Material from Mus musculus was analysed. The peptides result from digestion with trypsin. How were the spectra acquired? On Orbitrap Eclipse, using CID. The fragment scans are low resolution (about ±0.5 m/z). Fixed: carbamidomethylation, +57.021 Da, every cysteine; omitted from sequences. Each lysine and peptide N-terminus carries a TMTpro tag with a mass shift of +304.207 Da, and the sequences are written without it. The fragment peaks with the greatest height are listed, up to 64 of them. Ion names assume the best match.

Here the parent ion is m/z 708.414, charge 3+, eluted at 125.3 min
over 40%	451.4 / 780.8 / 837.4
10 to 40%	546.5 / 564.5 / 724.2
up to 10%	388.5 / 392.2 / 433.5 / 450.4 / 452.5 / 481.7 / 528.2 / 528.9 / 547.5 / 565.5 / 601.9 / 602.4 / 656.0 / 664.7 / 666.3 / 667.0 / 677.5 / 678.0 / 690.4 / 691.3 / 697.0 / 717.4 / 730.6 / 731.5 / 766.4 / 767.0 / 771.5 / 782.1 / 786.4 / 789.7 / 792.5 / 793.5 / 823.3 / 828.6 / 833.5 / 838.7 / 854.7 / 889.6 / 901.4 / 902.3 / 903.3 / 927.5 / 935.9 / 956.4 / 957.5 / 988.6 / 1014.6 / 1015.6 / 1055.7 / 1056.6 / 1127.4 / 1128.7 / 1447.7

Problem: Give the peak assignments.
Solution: 451.4 -> y1 | 564.5 -> y2 | 792.5 -> y4 | 546.5 -> b2 | 730.6 -> b4 | 1055.7 -> b7 | 601.9 -> b8++ | 724.2 -> b10++ | 780.8 -> b11++ | 837.4 -> b12++ | 452.5 -> y1 iso1 | 565.5 -> y2 iso1 | 731.5 -> b4 iso1 | 793.5 -> y4 iso1 | 1056.6 -> b7 iso1

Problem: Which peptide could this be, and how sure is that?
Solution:
* QIPSPEVFEDLIK (0.99)

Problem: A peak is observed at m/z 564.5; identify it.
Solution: mz=564.5; ion=y2; description=the last 2 residues (IK), charge 1+

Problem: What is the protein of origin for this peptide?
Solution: Retinol-binding protein 3 (Rbp3, P49194), residues 1016 to 1028.

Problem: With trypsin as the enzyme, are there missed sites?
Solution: No missed cleavages.